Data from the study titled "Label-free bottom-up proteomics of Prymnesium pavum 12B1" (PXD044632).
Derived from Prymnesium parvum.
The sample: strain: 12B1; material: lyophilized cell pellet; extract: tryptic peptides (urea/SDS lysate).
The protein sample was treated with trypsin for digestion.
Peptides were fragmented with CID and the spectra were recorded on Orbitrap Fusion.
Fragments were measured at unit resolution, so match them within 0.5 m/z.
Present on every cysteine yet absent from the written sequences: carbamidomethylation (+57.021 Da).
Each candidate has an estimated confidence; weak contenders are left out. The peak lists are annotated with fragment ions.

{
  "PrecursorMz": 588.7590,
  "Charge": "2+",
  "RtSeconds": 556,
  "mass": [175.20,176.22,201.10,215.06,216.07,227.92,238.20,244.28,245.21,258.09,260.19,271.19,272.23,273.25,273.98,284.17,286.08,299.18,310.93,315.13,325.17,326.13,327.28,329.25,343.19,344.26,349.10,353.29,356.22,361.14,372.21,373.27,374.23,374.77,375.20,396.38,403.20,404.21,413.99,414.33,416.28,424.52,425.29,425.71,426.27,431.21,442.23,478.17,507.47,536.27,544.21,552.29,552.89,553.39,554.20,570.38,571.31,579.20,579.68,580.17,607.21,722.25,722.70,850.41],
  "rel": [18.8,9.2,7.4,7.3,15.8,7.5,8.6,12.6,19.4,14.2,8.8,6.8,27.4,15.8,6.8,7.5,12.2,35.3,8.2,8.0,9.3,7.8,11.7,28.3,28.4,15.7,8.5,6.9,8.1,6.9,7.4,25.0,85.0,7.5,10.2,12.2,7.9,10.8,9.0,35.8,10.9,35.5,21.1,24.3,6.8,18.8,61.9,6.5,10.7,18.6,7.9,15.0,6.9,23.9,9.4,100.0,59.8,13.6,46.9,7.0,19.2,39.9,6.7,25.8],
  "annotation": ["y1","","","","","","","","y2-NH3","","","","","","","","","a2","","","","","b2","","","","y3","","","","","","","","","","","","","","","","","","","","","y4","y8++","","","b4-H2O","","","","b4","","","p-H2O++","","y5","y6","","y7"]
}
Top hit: YYKDEESSR
Match probability: 0.99
Not ruled out: none in contention
Mods: none
Chemical formula: C50H73N13O20
Mass error: -5.1 ppm
Explained intensity: 30%
Backbone bonds with an ion: 7 of 8
Taxon: Prymnesium parvum
Precursor neutral mass: 1175.503 Da
Stretches of unproven order: none